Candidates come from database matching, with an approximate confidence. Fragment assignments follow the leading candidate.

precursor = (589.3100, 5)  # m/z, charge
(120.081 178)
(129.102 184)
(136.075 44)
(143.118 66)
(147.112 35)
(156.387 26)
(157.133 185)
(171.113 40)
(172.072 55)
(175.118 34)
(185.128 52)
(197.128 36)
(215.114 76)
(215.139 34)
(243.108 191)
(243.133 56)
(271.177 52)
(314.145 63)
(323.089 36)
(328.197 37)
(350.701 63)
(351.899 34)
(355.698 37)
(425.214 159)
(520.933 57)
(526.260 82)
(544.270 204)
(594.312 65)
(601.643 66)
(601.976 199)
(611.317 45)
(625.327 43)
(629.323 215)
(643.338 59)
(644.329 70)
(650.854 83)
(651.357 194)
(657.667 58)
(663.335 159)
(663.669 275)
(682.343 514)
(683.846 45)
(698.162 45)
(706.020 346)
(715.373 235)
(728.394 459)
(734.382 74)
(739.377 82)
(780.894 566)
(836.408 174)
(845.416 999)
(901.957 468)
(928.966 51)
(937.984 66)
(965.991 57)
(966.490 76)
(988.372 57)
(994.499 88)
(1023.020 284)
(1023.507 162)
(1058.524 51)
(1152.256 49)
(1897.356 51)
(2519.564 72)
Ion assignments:
  136.075 immonium Y
  143.118 int(VA-CO)
  157.133 a2
  171.113 int(VA)
  172.072 int(GGG)
  175.118 y1
  185.128 b2
  215.139 int(IE-CO)
  243.108 int(AGGG)
  243.133 int(IE)
  355.698 b7-H2O++
  425.214 y3
  520.933 y12+++
  594.312 y9++
  601.643 y14+++
  611.317 b6-H2O
  625.327 y15+++
  629.323 b6
  644.329 y16+++
  650.854 y10++
  663.335 y17+++
  663.669 y17+++ isotope
  682.343 y18+++
  706.020 y19+++
  715.373 y11++
  728.394 b7
  780.894 y12++
  836.408 y13-H2O++
  845.416 y13++
  901.957 y14++
  928.966 y15-NH3++
  965.991 y16++
  966.490 y16++ isotope
  994.499 y17++
  1023.020 y18++
  1058.524 y19++
Putative peptide: AIKNDSVVAGGGAIEMELSKYLRDYSR (0.90)
Protein's organism: Homo sapiens
Observed mass: 2941.514 Da

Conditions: Biological source: Homo sapiens. Digest: trypsin. The data were collected using HCD fragmentation.